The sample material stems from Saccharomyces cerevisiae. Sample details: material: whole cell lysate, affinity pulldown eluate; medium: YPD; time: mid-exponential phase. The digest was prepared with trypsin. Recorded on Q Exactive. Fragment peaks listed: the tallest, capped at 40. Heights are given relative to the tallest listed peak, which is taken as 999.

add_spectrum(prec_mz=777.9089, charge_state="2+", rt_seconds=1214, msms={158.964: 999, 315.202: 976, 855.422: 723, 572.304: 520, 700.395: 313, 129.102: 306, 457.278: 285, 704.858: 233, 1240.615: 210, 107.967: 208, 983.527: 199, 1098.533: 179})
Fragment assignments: 315.202 y3 +PAK, 457.278 y5 +AA, 855.422 y9, 572.304 b5, 700.395 b6 +K, 983.527 b9 +PAD, 1098.533 b10 +D, 1240.615 b12 +AA, 704.858 b14^2 +PA, 129.102 y1-H2O
Best candidate: KKDEAKPADDAAPAK
Est. probability: 90%
Formula: C66H111N19O24
Calculated monoisotopic mass: 1553.8049 Da
Error: -1.1 ppm
Explained intensity: 77%
Bond coverage: 6 of 14
Species: Saccharomyces cerevisiae